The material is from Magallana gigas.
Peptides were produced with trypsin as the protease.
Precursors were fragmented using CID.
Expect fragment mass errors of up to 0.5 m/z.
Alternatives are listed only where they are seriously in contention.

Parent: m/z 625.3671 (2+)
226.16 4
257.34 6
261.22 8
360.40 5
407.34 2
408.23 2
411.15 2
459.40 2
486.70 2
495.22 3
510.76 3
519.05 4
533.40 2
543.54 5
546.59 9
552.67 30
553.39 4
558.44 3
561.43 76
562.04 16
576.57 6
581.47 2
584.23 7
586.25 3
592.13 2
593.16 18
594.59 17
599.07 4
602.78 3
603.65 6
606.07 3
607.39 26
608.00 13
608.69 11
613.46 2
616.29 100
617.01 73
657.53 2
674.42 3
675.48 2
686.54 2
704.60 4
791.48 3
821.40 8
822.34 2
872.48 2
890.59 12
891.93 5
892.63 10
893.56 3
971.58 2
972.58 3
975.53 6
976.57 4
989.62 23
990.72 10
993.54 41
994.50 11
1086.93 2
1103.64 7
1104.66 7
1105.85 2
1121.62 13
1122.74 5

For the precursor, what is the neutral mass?
Multiplying (m/z − 1.00728) by 2 gives a neutral mass of 1248.720 Da.

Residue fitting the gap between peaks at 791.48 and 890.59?
gap=99.11; residue=valine (V); residue mass=99.07

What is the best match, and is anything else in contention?
KKTAFQSVVNK
Assignment confidence: very strong, 99%

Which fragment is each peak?
261.22 -> y2 +NK, 360.40 -> y3 +V, 459.40 -> y4 +V, 546.59 -> y5 +S, 674.42 -> y6 +Q, 821.40 -> y7 +F, 892.63 -> y8 +A, 993.54 -> y9 +T, 1121.62 -> y10 +K, 561.43 -> y10^2, 257.34 -> b2 +KK, 576.57 -> b5 +TAF, 704.60 -> b6 +Q, 791.48 -> b7 +S, 890.59 -> b8 +V, 989.62 -> b9 +V, 975.53 -> y9-H2O, 1104.66 -> y10-NH3, 558.44 -> b5-H2O, 872.48 -> b8-H2O, 971.58 -> b9-H2O, 972.58 -> b9-NH3, 552.67 -> b10^2 or y10-H2O^2, 616.29 -> prec-H2O^2, 822.34 -> y7 iso1, 893.56 -> y8 iso1, 990.72 -> b9 iso1, 994.50 -> y9 iso1, 1105.85 -> y10-NH3 iso1, 1122.74 -> y10 iso1

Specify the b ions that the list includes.
b2, b5, b6, b7, b8 and b9.

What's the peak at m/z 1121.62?
m/z 1121.62 corresponds to y10, i.e. the last 10 residues (KTAFQSVVNK), charge 1+.

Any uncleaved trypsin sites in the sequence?
Missed cleavages: 2; C-terminal to K1 and K2.

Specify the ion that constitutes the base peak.
m/z 616.29 is due to prec-H2O^2, that is, the whole peptide after loss of water.